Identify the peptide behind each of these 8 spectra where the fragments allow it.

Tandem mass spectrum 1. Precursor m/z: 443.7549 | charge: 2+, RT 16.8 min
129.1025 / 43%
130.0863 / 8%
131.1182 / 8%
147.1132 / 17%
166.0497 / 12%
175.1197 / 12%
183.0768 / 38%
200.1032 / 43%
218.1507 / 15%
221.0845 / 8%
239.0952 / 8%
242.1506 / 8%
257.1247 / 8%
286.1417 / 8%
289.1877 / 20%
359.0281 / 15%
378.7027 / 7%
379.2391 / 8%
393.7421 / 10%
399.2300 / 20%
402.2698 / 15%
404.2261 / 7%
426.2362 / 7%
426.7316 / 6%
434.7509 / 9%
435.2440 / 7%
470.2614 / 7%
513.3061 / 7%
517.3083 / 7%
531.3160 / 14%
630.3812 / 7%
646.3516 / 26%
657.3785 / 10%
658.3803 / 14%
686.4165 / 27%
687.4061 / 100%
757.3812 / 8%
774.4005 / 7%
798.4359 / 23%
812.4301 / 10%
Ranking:
1. AQGVQ[Deamidated]LAAK (99%)
Chemical formula: C38H67N11O13; Mass error: +3.7 ppm; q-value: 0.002; Precursor neutral mass: 885.495 Da
Fragment assignments:
  147.1132 y1+
  218.1507 y2+
  289.1877 y3+
  402.2698 y4+
  531.3160 y5+
  630.3812 y6+
  687.4061 y7+
  200.1032 b2+
  257.1247 b3+
  129.1025 y1-H2O+
  130.0863 y1-NH3+
  798.4359 y8-NH3+
  183.0768 b2-NH3+
  434.7509 precursor-H2O++
  435.2440 precursor-NH3++
  286.1417 int. GVQ[Deamidated]

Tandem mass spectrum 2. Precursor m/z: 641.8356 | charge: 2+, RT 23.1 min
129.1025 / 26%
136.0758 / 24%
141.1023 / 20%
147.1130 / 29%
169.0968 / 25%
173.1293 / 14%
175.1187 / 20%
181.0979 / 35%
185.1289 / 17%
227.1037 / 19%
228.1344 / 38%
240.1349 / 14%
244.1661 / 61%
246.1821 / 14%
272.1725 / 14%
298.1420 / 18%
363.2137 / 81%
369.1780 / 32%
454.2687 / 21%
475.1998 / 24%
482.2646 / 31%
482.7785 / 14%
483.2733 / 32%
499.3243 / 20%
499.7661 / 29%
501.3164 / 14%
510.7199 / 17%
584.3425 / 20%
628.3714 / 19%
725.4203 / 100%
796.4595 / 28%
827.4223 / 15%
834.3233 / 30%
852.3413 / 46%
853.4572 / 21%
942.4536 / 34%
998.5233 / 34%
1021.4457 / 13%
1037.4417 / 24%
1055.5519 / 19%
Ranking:
1. LNIDQ[Deamidated]NPATAPK (70%)
2. LNIDQN[Deamidated]PATAPK (30%)
Positional isomers that this scan does not fully resolve.
Precursor neutral mass: 1281.657 Da
Fragment assignments, assuming the first:
  147.1130 y1+
  244.1661 y2+
  584.3425 y6+
  827.4223 y8+
  942.4536 y9+
  228.1344 b2+
  129.1025 y1-H2O+

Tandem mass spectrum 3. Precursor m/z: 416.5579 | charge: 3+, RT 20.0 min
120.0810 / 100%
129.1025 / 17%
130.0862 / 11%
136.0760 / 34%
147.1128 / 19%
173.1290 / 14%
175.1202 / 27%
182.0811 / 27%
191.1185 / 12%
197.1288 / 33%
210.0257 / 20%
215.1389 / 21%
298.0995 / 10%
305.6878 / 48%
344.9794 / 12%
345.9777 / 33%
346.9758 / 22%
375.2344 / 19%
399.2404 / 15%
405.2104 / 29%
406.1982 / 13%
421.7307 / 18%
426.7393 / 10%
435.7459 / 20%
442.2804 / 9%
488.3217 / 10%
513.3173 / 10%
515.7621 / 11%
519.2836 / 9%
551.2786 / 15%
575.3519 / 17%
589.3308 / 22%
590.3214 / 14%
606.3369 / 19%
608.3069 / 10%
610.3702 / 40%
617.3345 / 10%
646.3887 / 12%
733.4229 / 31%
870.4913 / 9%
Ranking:
1. QIYPQAHYVK isolated at M+1 (35%)
2. another sequence or form (65%)
Precursor neutral mass: 1246.652 Da (M+1 peak)
Fragment assignments:
  147.1128 y1+
  617.3345 y5+
  421.7307 y7++
  405.2104 b3+
  129.1025 y1-H2O+
  130.0862 y1-NH3+
  136.0760 imm. Y

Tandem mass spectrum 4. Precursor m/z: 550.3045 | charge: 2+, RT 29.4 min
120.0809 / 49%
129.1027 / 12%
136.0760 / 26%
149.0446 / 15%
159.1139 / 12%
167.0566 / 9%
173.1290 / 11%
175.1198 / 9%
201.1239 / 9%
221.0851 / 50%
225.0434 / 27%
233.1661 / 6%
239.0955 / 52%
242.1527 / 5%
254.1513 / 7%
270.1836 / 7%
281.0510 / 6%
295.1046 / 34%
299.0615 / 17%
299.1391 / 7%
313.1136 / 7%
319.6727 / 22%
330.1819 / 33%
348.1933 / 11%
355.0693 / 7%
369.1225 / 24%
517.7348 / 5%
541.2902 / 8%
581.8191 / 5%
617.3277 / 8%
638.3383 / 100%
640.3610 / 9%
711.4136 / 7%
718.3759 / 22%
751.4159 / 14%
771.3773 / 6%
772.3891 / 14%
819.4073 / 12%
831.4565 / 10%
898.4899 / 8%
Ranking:
1. LSFLPAGHTR isolated at M+1 (99%)
Chemical formula: C50H79N15O13; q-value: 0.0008; Precursor neutral mass: 1098.594 Da (M+1 peak)
Fragment assignments:
  175.1198 y1+
  541.2902 y5+
  638.3383 y6+
  319.6727 y6++
  751.4159 y7+
  898.4899 y8+
  201.1239 b2+
  348.1933 b3+
  330.1819 b3-H2O+
  173.1290 a2+
  120.0809 imm. F

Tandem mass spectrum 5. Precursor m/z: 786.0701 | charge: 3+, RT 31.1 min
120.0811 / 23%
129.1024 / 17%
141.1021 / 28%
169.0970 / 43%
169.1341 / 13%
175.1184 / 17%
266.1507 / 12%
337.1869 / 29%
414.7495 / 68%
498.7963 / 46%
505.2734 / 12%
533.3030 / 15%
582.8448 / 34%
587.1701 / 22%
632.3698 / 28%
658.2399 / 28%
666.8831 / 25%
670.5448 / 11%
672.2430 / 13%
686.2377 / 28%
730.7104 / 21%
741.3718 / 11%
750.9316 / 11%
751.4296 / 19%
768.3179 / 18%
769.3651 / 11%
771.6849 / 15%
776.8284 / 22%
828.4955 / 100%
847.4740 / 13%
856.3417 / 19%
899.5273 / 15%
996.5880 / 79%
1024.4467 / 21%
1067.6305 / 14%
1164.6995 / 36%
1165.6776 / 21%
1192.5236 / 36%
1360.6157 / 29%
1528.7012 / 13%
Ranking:
1. FGQDDVVAPAPAPAPAPVVETKR with an aluminium ion in place of three protons (+23.958 Da); the site is not settled (90%)
Precursor neutral mass: 2355.188 Da
Fragment assignments:
  175.1184 y1+
  533.3030 y4+
  632.3698 y5+
  828.4955 y7+
  414.7495 y7++
  899.5273 y8+
  996.5880 y9+
  498.7963 y9++
  1067.6305 y10+
  582.8448 y11++
  666.8831 y13++
  750.9316 y15++
  587.1701 b5+
  686.2377 b6+
  856.3417 b8+
  1024.4467 b10+
  1192.5236 b12+
  1360.6157 b14+
  1528.7012 b16+
  658.2399 a6+
  141.1021 int. AP-CO
  169.0970 int. AP
  266.1507 int. PAP
  337.1869 int. APAP
  120.0811 imm. F
  751.4296 y15++ isotope

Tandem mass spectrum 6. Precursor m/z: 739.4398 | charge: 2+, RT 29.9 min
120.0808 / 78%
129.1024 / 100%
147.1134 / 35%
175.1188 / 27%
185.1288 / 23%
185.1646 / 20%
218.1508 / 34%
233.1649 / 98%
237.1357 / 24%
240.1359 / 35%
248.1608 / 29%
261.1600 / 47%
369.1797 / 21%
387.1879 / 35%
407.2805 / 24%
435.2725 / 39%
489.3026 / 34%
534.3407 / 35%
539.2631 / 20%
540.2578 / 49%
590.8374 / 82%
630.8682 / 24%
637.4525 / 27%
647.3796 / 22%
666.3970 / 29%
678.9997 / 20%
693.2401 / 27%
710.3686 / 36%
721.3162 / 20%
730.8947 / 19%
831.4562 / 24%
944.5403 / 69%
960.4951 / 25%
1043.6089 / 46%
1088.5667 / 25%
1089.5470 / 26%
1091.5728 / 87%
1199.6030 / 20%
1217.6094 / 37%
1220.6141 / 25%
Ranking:
1. ALLHVAK[Carbamidomethyl]VIEEAK (35%)
2. ALLHVAKVIEE[Carbamidomethyl]AK (25%)
3. ALLHVAKVIE[Carbamidomethyl]EAK (10%)
4. another sequence or form (30%)
Positional isomers that this scan does not fully resolve.
Precursor neutral mass: 1476.865 Da
Fragment assignments, assuming the first:
  147.1134 y1+
  218.1508 y2+
  944.5403 y8+
  1043.6089 y9+
  590.8374 y10++
  647.3796 y11++
  185.1288 b2+
  435.2725 b4+
  534.3407 b5+
  630.8682 b11++
  666.3970 b12++
  129.1024 y1-H2O+
  407.2805 a4+

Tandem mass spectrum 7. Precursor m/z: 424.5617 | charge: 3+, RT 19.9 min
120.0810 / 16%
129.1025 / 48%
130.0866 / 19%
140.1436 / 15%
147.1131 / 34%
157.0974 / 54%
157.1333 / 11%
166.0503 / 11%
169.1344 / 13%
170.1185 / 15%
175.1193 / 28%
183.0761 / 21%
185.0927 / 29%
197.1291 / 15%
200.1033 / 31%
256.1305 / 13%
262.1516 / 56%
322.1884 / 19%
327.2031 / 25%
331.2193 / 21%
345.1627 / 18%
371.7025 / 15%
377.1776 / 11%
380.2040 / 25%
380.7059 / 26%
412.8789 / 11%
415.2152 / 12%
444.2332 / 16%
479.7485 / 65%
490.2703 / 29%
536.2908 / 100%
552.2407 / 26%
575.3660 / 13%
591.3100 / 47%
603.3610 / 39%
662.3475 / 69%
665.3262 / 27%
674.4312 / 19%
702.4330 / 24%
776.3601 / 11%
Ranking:
1. AQIAC[Carbamidomethyl]LAPDRR isolated at M+1 (99%)
Chemical formula: C52H91N19O16S; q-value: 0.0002; Precursor neutral mass: 1270.663 Da (M+1 peak)
Fragment assignments:
  175.1193 y1+
  331.2193 y2+
  444.2332 y7++
  479.7485 y8++
  536.2908 y9++
  200.1033 b2+
  591.3100 y10-H2O++
  183.0761 b2-NH3+

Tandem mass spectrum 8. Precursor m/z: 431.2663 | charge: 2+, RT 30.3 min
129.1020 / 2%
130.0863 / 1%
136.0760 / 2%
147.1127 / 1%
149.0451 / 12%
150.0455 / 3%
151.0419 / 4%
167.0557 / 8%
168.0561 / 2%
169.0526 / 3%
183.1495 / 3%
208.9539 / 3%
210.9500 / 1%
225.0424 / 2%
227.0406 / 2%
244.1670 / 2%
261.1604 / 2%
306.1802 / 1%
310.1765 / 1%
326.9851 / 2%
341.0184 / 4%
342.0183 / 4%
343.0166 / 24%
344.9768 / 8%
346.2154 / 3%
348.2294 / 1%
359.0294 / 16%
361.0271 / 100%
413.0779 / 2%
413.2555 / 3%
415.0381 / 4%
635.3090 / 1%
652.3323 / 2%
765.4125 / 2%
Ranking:
1. QVIYLPK isolated at M+1 (25%)
2. another sequence or form (75%)
Precursor neutral mass: 860.518 Da (M+1 peak)
Fragment assignments:
  147.1127 y1+
  244.1670 y2+
  129.1020 y1-H2O+
  130.0863 y1-NH3+
  136.0760 imm. Y

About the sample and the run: Protease: trypsin. Instrument: LTQ Orbitrap Elite, HCD.